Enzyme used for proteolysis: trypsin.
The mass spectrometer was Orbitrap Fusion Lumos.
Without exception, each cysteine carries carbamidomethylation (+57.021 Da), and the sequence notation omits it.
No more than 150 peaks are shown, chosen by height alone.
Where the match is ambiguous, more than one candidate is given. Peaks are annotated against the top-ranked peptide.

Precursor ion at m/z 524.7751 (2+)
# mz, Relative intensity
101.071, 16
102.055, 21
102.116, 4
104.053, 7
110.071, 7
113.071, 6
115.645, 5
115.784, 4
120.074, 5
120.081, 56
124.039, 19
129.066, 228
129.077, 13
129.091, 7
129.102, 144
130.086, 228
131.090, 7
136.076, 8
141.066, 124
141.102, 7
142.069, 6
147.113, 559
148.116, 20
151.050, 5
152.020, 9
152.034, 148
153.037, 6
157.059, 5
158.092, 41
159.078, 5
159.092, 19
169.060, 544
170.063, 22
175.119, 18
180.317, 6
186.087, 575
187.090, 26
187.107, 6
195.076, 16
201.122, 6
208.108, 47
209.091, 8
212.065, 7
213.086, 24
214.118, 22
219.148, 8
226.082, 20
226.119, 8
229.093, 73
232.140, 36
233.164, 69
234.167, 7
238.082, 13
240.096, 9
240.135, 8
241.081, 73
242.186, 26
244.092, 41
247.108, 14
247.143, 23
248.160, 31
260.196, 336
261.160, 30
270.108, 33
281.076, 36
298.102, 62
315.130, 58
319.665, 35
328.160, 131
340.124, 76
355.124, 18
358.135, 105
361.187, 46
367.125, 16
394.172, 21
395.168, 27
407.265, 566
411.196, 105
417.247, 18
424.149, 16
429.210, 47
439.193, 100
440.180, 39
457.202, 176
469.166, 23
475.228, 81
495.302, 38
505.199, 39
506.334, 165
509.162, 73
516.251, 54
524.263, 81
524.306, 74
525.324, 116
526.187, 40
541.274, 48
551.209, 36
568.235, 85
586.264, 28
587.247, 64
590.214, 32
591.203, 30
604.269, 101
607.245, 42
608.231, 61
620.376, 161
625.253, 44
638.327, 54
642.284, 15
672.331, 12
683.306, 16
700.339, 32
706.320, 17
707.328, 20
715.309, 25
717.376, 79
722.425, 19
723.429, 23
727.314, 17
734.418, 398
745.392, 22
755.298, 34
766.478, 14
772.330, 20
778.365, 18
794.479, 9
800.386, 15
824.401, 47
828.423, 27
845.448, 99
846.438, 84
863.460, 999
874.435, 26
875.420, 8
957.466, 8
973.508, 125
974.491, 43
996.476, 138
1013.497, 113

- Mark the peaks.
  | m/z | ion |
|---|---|
| 101.07 | Imm-Q |
| 102.06 | Imm-E |
| 120.08 | Imm-F |
| 129.10 | y1-H2O |
| 130.09 | y1-NH3 |
| 131.09 | y1-NH3 isotope |
| 147.11 | y1 |
| 148.12 | y1 isotope |
| 158.09 | a2 |
| 169.06 | b2-NH3 |
| 170.06 | b2-NH3 isotope |
| 186.09 | b2 |
| 187.09 | b2 isotope |
| 214.12 | internal-NV |
| 219.15 | internal-VF-CO |
| 226.08 | internal-EN-H2O |
| 229.09 | internal-NN |
| 233.16 | internal-FI-CO |
| 234.17 | internal-FI-CO isotope |
| 242.19 | y2-H2O |
| 244.09 | internal-EN |
| 247.14 | internal-VF |
| 260.20 | y2 |
| 261.16 | internal-FI |
| 298.10 | b3-NH3 |
| 315.13 | b3 |
| 328.16 | internal-NNV |
| 340.12 | internal-ENN-H2O |
| 358.14 | internal-ENN |
| 361.19 | internal-NVF |
| 407.27 | y3 |
| 457.20 | internal-ENNV |
| 475.23 | internal-NNVF |
| 506.33 | y4 |
| 620.38 | y5 |
| 625.25 | b6-NH3 |
| 642.28 | b6 |
| 734.42 | y6 |
| 772.33 | b7-NH3 |
| 845.45 | y7-H2O |
| 846.44 | y7-NH3 |
| 863.46 | y7 |
| 973.51 | y8-H2O |
| 974.49 | y8-NH3 |

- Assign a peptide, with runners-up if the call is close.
  GQENNVFIK
ID confidence: 0.99
Other possibilities: none

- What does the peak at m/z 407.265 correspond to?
  It is y3 at m/z 407.265: the last 3 residues (FIK), charge 1+.